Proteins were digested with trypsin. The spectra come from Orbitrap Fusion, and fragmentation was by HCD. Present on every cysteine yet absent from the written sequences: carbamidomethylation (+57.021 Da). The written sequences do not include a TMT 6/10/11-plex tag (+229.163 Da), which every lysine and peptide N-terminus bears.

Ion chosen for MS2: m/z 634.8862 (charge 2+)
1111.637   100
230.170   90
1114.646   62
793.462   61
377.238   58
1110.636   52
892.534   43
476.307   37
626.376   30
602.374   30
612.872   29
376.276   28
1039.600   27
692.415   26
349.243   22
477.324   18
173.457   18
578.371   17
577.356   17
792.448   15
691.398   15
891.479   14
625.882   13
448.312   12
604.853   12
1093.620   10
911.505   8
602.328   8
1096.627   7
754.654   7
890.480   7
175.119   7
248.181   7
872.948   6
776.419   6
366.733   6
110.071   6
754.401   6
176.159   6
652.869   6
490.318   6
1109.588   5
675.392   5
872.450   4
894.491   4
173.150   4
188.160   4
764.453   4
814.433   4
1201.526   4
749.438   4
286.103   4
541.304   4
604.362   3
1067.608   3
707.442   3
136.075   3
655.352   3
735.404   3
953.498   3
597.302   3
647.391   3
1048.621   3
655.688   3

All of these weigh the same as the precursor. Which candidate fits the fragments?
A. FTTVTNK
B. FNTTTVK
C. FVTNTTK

Option C. Ion matches (b and y): 4 for A, 3 for B and 11 for C.

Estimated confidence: 99%
Assigned peaks:
- y1, 376.276
- y2, 477.324
- y3, 578.371
- y4, 692.415
- y5, 793.462
- y6, 892.534
- b1, 377.238
- b2, 476.307
- b3, 577.356
- b4, 691.398
- b5, 792.448
- y4-17, 675.392
- a1, 349.243
- a2, 448.312
- a5, 764.453
- precursor-18^2, 625.882
- precursor-17^2, 626.376
- tag ion, 230.170